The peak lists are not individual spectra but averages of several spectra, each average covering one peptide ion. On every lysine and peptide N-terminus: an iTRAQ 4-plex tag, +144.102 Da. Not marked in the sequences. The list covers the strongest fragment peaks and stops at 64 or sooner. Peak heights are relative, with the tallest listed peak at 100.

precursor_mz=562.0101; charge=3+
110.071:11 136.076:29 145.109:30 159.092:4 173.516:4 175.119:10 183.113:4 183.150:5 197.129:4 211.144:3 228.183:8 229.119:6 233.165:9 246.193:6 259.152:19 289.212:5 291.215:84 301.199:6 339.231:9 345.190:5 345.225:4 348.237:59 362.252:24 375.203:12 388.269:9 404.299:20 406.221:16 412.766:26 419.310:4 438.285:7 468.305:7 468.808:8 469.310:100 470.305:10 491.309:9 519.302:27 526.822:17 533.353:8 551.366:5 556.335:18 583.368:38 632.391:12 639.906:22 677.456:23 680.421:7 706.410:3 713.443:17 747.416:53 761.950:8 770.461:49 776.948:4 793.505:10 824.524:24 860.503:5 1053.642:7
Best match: NFLLDIFNKK - 99%
Modified residues: only the fixed ones
Share of listed intensity explained: 61%
Cleavages seen: 8 of 9
Stretches of unproven order: N8-K9
Peak identities: 469.310: y5²⁺, 291.215: y1, 747.416: b5, 583.368: y7²⁺, 145.109: intact tag, 519.302: b3, 412.766: y4²⁺, 824.524: y4, 677.456: y3, 639.906: y8²⁺, 259.152: b1, 556.335: precursor-NH3³⁺, 713.443: y9²⁺, 526.822: y6²⁺, 406.221: b2, 375.203: int(IFN), 632.391: b4, 339.231: y3²⁺, 491.309: a3, 229.119: int(LD), 860.503: b6

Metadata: This sample is of Plasmodium falciparum origin. Fragment ions were generated by HCD.